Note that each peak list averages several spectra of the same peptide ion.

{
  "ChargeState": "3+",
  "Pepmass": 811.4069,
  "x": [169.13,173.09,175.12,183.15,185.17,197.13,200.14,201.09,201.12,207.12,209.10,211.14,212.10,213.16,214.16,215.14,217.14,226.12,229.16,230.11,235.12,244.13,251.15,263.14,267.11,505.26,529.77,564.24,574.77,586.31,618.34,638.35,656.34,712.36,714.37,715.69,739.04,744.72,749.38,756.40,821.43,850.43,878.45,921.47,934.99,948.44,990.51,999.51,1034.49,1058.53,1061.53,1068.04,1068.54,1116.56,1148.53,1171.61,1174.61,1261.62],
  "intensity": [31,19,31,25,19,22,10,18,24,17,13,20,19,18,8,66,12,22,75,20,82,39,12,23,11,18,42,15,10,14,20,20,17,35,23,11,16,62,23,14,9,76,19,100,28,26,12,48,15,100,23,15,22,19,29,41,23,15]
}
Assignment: AEPHEIDELNILHATMLAMQR 0.99
Modifications: none; Calculated mass: 2431.1988 Da; Matched intensity: 61%; Bond coverage: 15 of 20; From protein: Ribonuclease HII (rnhB, P10442); Protein positions: 73-93; Taxon: Escherichia coli
Fragment assignments:
  175.12 y1
  505.26 y4
  618.34 y5
  749.38 y6
  850.43 y7
  921.47 y8
  1058.53 y9
  529.77 y9++
  1171.61 y10
  586.31 y10++
  878.45 y15++
  934.99 y16++
  999.51 y17++
  1068.04 y18++
  712.36 y18+++
  1116.56 y19++
  744.72 y19+++
  201.09 b2
  564.24 b5
  1034.49 b9
  1148.53 b10
  574.77 b10++
  1261.62 b11
  990.51 y17-H2O++
  173.09 a2
  207.12 internal PH-CO
  209.10 internal HA
  235.12 internal PH
  251.15 internal LH
  267.11 internal HE
  1068.54 y18++ iso1

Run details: The material is from Escherichia coli. Ion dissociation was performed by HCD.